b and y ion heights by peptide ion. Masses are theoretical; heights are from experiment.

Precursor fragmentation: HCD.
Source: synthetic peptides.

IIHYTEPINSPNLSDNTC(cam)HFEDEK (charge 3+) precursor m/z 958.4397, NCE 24
147.113 | 53 (y1); 276.155 | 421 (y2); 364.234 | 842 (b3); 391.182 | 105 (y3); 520.225 | 105 (y4)
527.298 | 368 (b4); 584.803 | 105 (b10++); 590.240 | 158 (y9++); 628.345 | 158 (b5); 647.754 | 53 (y10++)
667.293 | 105 (y5); 691.270 | 105 (y11++); 746.893 | 105 (b13++); 747.812 | 105 (y12++); 757.388 | 526 (b6)
804.352 | 105 (y6); 853.360 | 474 (y14++); 896.876 | 211 (y15++); 953.897 | 158 (y16++); 964.383 | 105 (y7)
967.525 | 158 (b8); 1058.966 | 1000 (y18++); 1081.568 | 105 (b9); 1123.487 | 158 (y19++); 1168.600 | 211 (b10)
1174.011 | 474 (y20++); 1179.474 | 105 (y9); 1255.542 | 526 (y21++); 1294.500 | 158 (y10); 1299.582 | 211 (b22++)
1324.072 | 105 (y22++); 1381.532 | 263 (y11); 1705.712 | 105 (y14)

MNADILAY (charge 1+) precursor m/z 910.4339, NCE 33
182.081 | 74 (y1); 246.091 | 521 (b2); 253.118 | 117 (y2); 317.128 | 426 (b3); 432.155 | 1000 (b4)
545.239 | 925 (b5); 658.323 | 170 (b6); 729.360 | 117 (b7)

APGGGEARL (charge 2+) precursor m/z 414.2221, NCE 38
169.097 | 50 (b2); 288.203 | 10 (y2); 359.240 | 150 (y3); 378.704 | 80 (y8++); 488.283 | 20 (y4)
545.304 | 40 (y5); 602.326 | 180 (y6); 659.347 | 1000 (y7); 756.400 | 50 (y8)

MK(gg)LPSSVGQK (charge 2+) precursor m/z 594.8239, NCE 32
147.113 | 130 (y1); 275.171 | 30 (y2); 332.193 | 140 (y3); 374.186 | 180 (b2); 431.261 | 30 (y4)
487.270 | 280 (b3); 518.293 | 50 (y5); 529.304 | 40 (y9++); 605.325 | 50 (y6); 702.378 | 1000 (y7)
758.387 | 70 (b6); 815.462 | 580 (y8); 857.455 | 40 (b7); 1057.600 | 40 (y9)

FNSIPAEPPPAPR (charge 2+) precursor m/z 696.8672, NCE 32
262.119 | 280 (b2); 272.172 | 30 (y2); 317.687 | 50 (y6++); 349.151 | 270 (b3); 440.262 | 20 (y4)
466.253 | 90 (y9++); 537.314 | 40 (y5); 634.367 | 620 (y6); 763.410 | 40 (y7); 834.447 | 40 (y8)
931.500 | 1000 (y9); 1044.584 | 20 (y10); 1131.616 | 40 (y11)

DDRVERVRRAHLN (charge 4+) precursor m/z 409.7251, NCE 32
133.061 | 792 (y1); 246.145 | 125 (y2); 341.209 | 167 (y8+++); 383.725 | 83 (y6++); 387.162 | 42 (b3)
394.887 | 125 (b9+++); 417.246 | 125 (y10+++); 418.566 | 167 (b10+++); 464.252 | 1000 (b11+++); 501.947 | 625 (b12+++)
615.273 | 83 (b5)

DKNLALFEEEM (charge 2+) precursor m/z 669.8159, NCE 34
150.058 | 1000 (y1); 244.129 | 130 (b2); 279.101 | 170 (y2); 358.172 | 120 (b3); 408.144 | 80 (y3)
466.248 | 10 (b8++); 471.256 | 170 (b4); 537.186 | 40 (y4); 542.293 | 270 (b5); 655.377 | 290 (b6)
684.255 | 40 (y5); 797.339 | 10 (y6); 802.446 | 130 (b7); 931.488 | 90 (b8); 1060.531 | 70 (b9)
1189.573 | 30 (b10)

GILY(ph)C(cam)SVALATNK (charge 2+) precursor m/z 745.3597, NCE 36
147.113 | 340 (y1); 171.113 | 870 (b2); 261.156 | 560 (y2); 284.197 | 480 (b3); 362.203 | 820 (y3)
433.241 | 1000 (y4); 527.227 | 140 (b4); 546.325 | 640 (y5); 617.362 | 860 (y6); 660.307 | 50 (y11++)
716.430 | 280 (y7); 774.289 | 180 (b6); 803.462 | 570 (y8); 963.493 | 730 (y9); 1206.522 | 540 (y10)
1319.607 | 80 (y11)

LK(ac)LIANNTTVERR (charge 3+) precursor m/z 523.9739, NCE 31
175.119 | 20 (y1); 284.197 | 140 (b2); 331.220 | 30 (y2); 397.281 | 40 (b3); 495.260 | 20 (y8++)
530.778 | 140 (y9++); 587.320 | 320 (y10++); 643.862 | 1000 (y11++); 728.915 | 240 (y12++)

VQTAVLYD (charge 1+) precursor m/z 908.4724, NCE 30
228.134 | 780 (b2); 297.108 | 200 (y2); 329.182 | 380 (b3); 400.219 | 1000 (b4); 499.287 | 450 (b5)
612.372 | 160 (b6)

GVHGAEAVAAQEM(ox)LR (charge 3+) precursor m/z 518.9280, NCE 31
175.119 | 150 (y1); 288.203 | 110 (y2); 294.156 | 90 (b3); 311.651 | 110 (b7++); 346.673 | 140 (y5++)
351.178 | 50 (b4); 361.185 | 140 (b8++); 382.192 | 120 (y6++); 396.704 | 110 (b9++); 417.711 | 40 (y7++)
422.215 | 90 (b5); 432.222 | 20 (b10++); 435.238 | 170 (y3); 551.257 | 180 (b6); 564.281 | 530 (y4)
622.294 | 1000 (b7); 692.340 | 450 (y5); 721.363 | 490 (b8); 763.377 | 330 (y6); 792.400 | 270 (b9)
834.414 | 240 (y7); 863.437 | 50 (b10)

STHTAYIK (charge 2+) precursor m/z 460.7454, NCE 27
147.113 | 380 (y1); 189.087 | 120 (b2); 260.197 | 100 (y2); 326.146 | 110 (b3); 366.706 | 1000 (y6++)
417.229 | 200 (y7++); 423.260 | 40 (y3); 427.194 | 80 (b4); 494.297 | 110 (y4); 498.231 | 120 (b5)
595.345 | 390 (y5); 661.294 | 280 (b6); 732.404 | 290 (y6); 774.378 | 90 (b7)

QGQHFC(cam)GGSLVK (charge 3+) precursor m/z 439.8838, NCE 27
147.113 | 460 (y1); 186.087 | 50 (b2); 223.652 | 20 (y4++); 246.181 | 230 (y2); 252.163 | 20 (y5++)
299.640 | 140 (b5++); 359.265 | 120 (y3); 360.689 | 80 (y7++); 434.223 | 1000 (y8++); 446.297 | 200 (y4)
451.205 | 20 (b4); 480.193 | 20 (b9++); 502.753 | 280 (y9++); 503.319 | 240 (y5); 560.340 | 840 (y6)
595.293 | 230 (y11++); 598.273 | 350 (b5); 720.371 | 320 (y7); 867.439 | 170 (y8); 959.379 | 20 (b9)